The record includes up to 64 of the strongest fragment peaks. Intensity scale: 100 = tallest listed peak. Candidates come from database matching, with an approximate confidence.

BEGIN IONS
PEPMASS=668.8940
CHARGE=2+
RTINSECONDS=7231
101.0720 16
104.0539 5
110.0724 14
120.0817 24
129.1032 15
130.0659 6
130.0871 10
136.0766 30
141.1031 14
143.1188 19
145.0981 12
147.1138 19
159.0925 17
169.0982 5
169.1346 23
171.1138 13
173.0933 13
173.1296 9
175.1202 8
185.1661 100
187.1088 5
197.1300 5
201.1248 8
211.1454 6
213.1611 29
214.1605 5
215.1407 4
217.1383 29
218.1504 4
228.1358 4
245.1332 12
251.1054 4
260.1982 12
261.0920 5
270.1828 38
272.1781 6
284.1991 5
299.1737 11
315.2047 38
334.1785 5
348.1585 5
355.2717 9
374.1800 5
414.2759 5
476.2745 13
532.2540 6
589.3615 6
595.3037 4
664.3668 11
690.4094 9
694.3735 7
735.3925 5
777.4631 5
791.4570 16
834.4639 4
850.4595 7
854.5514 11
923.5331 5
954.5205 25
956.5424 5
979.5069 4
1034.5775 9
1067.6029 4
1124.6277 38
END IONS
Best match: VIGLYTTLSELK (prob. 99%)
Modifications: none
Molecular formula: C62H105N13O19
Calculated mass: 1335.7650 Da
Error: +6.3 ppm
Backbone bonds with an ion: 9 of 11
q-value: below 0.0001
Protein match: Pho91p (PHO91, Q59VZ6)
Organism: Candida albicans
Annotation: [(129.1032, "y1-H2O"), (130.0871, "y1-NH3"), (136.0766, "imm(Y)"), (143.1188, "IG-CO internal"), (147.1138, "y1"), (171.1138, "IG internal"), (173.1296, "LS-CO internal"), (185.1661, "a2"), (197.1300, "TL-H2O internal"), (201.1248, "LS internal"), (213.1611, "b2"), (215.1407, "TL internal"), (260.1982, "y2"), (270.1828, "b3"), (284.1991, "IGL internal"), (334.1785, "GLY internal"), (476.2745, "y4"), (589.3615, "y5"), (690.4094, "y6"), (791.4570, "y7"), (954.5205, "y8"), (1067.6029, "y9"), (1124.6277, "y10")]
Probably mixed in: IMEWLSYVPAK/2 at m/z 668.86, with y2 218.1504, b2 245.1332, y3 315.2047, b3 374.1800, y4 414.2759, y6 664.3668

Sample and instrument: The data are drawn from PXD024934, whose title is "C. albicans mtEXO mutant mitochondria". The sample comes from Candida albicans. Sample conditions: material: isolated mitochondria; extract: FASP trypsin digest. The proteins underwent trypsin digestion. The instrument was LTQ Orbitrap Elite, and the fragmentation method was HCD.